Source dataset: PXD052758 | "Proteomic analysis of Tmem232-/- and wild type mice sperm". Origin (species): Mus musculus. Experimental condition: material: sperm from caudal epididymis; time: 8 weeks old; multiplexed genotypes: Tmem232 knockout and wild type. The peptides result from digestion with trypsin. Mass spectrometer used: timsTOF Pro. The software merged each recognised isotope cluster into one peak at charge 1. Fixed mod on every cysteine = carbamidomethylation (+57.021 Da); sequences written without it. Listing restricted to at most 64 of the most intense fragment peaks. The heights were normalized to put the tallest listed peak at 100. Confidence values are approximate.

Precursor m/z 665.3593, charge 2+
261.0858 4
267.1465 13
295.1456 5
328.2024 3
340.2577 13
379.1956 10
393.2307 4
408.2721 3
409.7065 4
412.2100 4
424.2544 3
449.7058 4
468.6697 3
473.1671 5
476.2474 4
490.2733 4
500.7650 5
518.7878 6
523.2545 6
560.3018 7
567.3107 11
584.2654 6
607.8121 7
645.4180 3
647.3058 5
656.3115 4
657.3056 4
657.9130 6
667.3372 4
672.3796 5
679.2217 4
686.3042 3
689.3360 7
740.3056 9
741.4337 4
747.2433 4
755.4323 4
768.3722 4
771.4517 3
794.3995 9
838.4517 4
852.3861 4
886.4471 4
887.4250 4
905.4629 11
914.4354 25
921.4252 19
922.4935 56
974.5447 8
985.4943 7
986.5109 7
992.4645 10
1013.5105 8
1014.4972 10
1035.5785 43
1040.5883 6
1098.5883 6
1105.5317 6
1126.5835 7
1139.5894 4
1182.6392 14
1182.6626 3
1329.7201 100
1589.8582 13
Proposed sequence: FFIQQVEVLGK plus a sodium ion in place of a proton (+21.982 Da), site not determined
Match probability: 90%
Protein: Zona pellucida-binding protein 1 (Zpbp, Q62522) | Protein positions: 268-278 | Protein's organism: Mus musculus | Measured neutral mass: 1328.704 Da
Interpreted peaks: y5+ 567.3107, y8+ 922.4935, y9+ 1035.5785, y10+ 1182.6392, b2+ 295.1456, b7+ 914.4354, b8+ 1013.5105, b9+ 1126.5835, y8-NH3+ 905.4629, b5-NH3+ 647.3058, a2+ 267.1465, a7+ 886.4471, a9+ 1098.5883, precursor+ 1329.7201